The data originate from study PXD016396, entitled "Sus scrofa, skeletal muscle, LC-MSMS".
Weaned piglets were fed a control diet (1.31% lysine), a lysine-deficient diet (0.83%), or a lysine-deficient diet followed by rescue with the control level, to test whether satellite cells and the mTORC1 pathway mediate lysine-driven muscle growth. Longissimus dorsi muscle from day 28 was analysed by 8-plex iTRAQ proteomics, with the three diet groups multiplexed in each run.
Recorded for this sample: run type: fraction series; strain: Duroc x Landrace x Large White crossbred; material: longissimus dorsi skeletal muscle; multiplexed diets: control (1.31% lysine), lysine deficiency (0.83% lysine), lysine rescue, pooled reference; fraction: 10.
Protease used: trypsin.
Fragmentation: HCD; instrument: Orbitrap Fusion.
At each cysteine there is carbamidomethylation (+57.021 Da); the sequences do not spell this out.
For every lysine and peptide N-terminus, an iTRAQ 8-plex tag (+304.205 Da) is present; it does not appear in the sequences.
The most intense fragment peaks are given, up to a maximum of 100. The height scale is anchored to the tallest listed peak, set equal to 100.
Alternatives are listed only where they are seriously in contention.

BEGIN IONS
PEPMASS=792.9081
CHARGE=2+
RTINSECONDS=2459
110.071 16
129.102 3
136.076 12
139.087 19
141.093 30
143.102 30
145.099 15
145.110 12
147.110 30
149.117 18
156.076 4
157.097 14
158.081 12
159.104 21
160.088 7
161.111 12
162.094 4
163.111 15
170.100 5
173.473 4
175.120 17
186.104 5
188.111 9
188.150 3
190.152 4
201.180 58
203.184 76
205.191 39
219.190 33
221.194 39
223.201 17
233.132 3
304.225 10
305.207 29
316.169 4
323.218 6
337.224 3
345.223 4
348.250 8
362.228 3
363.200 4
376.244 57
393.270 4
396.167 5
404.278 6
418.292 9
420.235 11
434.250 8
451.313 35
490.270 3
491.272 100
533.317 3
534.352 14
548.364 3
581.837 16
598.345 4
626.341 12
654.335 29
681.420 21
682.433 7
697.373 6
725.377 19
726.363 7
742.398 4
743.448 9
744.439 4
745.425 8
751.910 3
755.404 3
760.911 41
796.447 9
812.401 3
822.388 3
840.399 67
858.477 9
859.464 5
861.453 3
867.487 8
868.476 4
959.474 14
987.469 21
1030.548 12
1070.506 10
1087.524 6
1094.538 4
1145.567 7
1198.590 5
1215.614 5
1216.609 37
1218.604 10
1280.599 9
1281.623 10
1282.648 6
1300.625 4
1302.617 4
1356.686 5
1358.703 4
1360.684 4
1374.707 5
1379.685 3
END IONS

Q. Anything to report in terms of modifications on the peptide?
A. Yes, as follows: oxidation on M7.

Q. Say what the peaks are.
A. y1 +K 451.313; y2 +M(ox) 598.345; y3 +F 745.425; y6 +YAD 1094.538; b1 +A 376.244; b2 +D 491.272; b3 +Y 654.335; b4 +A 725.377; b5 +D 840.399; b6 +F 987.469; y2-CH4SO 534.352; y3-CH4SO 681.420; y4-CH4SO 796.447; y6-CH4SO 1030.548; y7-CH4SO 1145.567; b5-H2O 822.388; b7-CH4SO 1070.506; a1 348.250; a3 626.341; a4 697.373; a5 812.401; a6 959.474; prec-CH4SO++ 760.911; imm. Y 136.076

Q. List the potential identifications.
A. ADYADFM(ox)K
Reliability: 99%

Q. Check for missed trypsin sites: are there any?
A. It has none.

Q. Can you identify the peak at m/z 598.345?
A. The ion y2 accounts for m/z 598.345: the last 2 residues (MK), charge 1+.